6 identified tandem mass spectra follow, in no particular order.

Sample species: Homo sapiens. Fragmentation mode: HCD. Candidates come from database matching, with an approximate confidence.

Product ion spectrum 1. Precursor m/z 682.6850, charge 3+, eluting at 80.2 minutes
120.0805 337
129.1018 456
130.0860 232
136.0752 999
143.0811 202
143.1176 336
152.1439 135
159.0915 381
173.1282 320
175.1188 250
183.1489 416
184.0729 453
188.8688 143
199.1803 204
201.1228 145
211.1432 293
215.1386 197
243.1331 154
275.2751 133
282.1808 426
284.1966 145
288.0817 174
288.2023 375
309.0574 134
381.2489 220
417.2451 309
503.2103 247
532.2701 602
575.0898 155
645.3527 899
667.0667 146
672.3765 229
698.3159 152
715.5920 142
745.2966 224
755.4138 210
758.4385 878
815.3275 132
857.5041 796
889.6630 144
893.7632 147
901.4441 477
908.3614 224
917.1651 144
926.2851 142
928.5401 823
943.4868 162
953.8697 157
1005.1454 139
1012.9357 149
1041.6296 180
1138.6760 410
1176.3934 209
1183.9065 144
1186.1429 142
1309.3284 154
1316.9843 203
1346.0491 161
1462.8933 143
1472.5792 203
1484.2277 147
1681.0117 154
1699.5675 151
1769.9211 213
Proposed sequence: AADGDDSLYPIAVLIDELR
Match probability: 99%
Not ruled out: none found
Modified residues: none; Error: +0.7 ppm
Assignments: 136.08 (Y immonium) | 143.08 (b2) | 173.13 (int SL-CO) | 175.12 (y1) | 183.15 (int PI-CO) | 201.12 (int SL) | 211.14 (int PI) | 215.14 (int EL-CO) | 243.13 (int EL) | 282.18 (int PIA) | 284.20 (int IAV) | 288.08 (int DGD) | 288.20 (y2) | 381.25 (int PIAV) | 417.25 (y3) | 532.27 (y4) | 645.35 (y5) | 745.30 (b8) | 758.44 (y6) | 857.50 (y7) | 908.36 (b9) | 928.54 (y8) | 943.49 (y17-H2O(2+)) | 1041.63 (y9) | 1138.68 (y10)

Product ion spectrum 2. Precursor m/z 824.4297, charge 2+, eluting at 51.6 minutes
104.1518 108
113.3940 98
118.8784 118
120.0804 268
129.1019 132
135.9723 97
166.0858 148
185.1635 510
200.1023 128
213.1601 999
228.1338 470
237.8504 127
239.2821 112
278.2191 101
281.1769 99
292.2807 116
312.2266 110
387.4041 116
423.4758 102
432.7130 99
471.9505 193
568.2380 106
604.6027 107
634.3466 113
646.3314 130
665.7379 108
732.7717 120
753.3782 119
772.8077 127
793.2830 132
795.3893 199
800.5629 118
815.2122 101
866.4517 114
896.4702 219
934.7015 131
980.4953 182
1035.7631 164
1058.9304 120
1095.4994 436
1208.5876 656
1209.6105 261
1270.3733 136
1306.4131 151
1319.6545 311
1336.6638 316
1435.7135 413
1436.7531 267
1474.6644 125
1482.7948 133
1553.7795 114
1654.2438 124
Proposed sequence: LVVQIDNAKLASDDF
Match probability: 90%
Not ruled out: none found
Modified residues: none; Error: -4.1 ppm
Assignments: 120.08 (F immonium) | 166.09 (y1) | 185.16 (a2) | 213.16 (b2) | 228.13 (int VQ) | 312.23 (b3) | 795.39 (y7) | 1095.50 (y10) | 1208.59 (y11) | 1336.66 (y12) | 1435.71 (y13) | 1482.79 (b14)

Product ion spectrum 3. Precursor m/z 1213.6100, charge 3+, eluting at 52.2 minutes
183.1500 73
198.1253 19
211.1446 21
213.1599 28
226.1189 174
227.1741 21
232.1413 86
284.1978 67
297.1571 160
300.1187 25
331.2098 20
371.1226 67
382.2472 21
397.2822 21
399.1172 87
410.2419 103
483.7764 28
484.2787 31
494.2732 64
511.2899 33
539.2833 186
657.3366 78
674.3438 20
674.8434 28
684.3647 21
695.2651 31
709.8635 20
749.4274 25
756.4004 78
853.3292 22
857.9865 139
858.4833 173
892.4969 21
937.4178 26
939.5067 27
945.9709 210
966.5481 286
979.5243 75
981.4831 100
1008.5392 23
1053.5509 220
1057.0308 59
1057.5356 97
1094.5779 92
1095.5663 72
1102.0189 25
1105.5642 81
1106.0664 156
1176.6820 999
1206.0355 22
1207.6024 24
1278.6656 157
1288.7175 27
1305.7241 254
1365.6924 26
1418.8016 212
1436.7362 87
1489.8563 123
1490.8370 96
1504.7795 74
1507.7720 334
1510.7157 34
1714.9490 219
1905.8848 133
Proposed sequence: LALYNQHNPGASAAPC[Carbamidomethyl]C[Carbamidomethyl]VPQALEPLPIVYYVGR
Match probability: 90%
Not ruled out: none found
Modified residues: carbamidomethylation on C16 and carbamidomethylation on C17; Error: -2.5 ppm
Assignments: 183.15 (int PL-CO) | 198.13 (int PQ-CO) | 211.14 (int PL) | 213.16 (int IV) | 226.12 (int PQ) | 232.14 (y2) | 297.16 (int PQA) | 331.21 (y3) | 410.24 (int PQAL) | 483.78 (y8(2+)) | 484.28 (y8(2+) iso1) | 494.27 (y4) | 539.28 (int PQALE) | 657.34 (y5) | 756.40 (y6) | 857.99 (y15(2+)) | 858.48 (y15(2+) iso1) | 966.55 (y8) | 1102.02 (b21-H2O(2+)) | 1176.68 (y10) | 1207.60 (prec-H2O(3+)) | 1305.72 (y11) | 1418.80 (y12) | 1489.86 (y13) | 1714.95 (y15)

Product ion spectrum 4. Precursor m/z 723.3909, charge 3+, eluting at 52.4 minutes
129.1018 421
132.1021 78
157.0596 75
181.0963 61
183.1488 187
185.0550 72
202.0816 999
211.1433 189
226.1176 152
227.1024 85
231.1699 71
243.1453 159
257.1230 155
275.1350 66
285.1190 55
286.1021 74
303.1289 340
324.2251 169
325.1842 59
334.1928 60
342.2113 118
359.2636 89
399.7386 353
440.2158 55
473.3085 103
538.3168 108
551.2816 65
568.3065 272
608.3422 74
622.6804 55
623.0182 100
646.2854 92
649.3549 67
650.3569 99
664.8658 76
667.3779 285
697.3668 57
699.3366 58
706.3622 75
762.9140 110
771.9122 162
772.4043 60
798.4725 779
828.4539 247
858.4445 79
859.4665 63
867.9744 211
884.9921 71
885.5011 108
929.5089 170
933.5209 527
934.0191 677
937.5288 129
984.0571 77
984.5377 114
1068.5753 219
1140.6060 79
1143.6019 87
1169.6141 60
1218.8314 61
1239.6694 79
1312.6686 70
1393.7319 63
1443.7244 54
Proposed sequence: SNTPILVDGKDVMPEVNKVL
Match probability: 99%
Not ruled out: none found
Modified residues: none; Error: -2.3 ppm
Assignments: 132.10 (y1) | 183.15 (int PI-CO) | 185.06 (b2-NH3) | 202.08 (b2) | 211.14 (int PI) | 227.10 (int PE) | 231.17 (y2) | 243.15 (int NK) | 275.14 (a3) | 285.12 (b3-H2O) | 286.10 (b3-NH3) | 303.13 (b3) | 324.23 (int PIL) | 342.21 (y6-H2O(2+)) | 359.26 (y3) | 399.74 (y7(2+)) | 440.22 (int PEVN) | 473.31 (y4) | 568.31 (int PEVNK) | 608.34 (b6-H2O) | 622.68 (y17(3+)) | 623.02 (y17(3+) iso1) | 664.87 (y12(2+)) | 667.38 (int PEVNKV) | 762.91 (y14-H2O(2+)) | 771.91 (y14(2+)) | 798.47 (y7) | 828.45 (y15(2+)) | 884.99 (y16(2+)) | 885.50 (y16(2+) iso1) | 929.51 (y8) | 933.52 (y17(2+)) | 934.02 (y17(2+) iso1) | 984.06 (y18(2+)) | 1143.60 (y10) | 1239.67 (b12)

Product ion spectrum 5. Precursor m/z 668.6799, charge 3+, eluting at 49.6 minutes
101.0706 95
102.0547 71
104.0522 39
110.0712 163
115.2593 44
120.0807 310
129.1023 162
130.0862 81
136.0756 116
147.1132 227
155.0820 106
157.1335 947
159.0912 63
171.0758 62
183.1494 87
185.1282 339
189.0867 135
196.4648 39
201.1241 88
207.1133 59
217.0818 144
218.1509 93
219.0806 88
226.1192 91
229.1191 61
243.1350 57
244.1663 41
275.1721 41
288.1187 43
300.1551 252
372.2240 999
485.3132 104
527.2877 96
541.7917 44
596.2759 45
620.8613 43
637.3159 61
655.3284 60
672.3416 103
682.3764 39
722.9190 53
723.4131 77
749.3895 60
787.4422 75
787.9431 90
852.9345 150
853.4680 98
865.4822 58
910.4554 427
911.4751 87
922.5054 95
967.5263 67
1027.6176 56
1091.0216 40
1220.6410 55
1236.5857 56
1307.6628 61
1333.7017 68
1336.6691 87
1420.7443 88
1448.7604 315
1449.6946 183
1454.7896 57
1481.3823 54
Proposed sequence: ALDMENFRTEVNVLPGAK
Match probability: 90%
Not ruled out: none found
Modified residues: none; Error: +1.6 ppm
Assignments: 102.05 (E immonium) | 104.05 (M immonium) | 120.08 (F immonium) | 129.10 (y1-H2O) | 130.09 (y1-NH3) | 147.11 (y1) | 155.08 (int PG) | 157.13 (a2) | 185.13 (b2) | 201.12 (y2-NH3) | 218.15 (y2) | 226.12 (int PGA) | 229.12 (int LD) | 275.17 (y3) | 300.16 (b3) | 372.22 (y4) | 485.31 (y5) | 852.93 (y15(2+)) | 910.46 (y16(2+))

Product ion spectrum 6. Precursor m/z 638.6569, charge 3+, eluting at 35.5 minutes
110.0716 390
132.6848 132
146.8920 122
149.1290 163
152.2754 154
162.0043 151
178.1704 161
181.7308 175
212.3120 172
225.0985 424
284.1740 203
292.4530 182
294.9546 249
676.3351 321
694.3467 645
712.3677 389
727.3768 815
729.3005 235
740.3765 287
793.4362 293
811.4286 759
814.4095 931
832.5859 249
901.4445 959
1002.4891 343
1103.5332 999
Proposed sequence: HSVLSSTVTTSSTDLNHK
Match probability: 90%
Not ruled out: none found
Modified residues: none; Error: -0.1 ppm
Assignments: 110.07 (H immonium) | 225.10 (b2) | 284.17 (y2) | 694.35 (b7-H2O) | 712.37 (b7) | 727.38 (y6) | 811.43 (b8) | 814.41 (y7) | 901.44 (y8) | 1002.49 (y9) | 1103.53 (y10)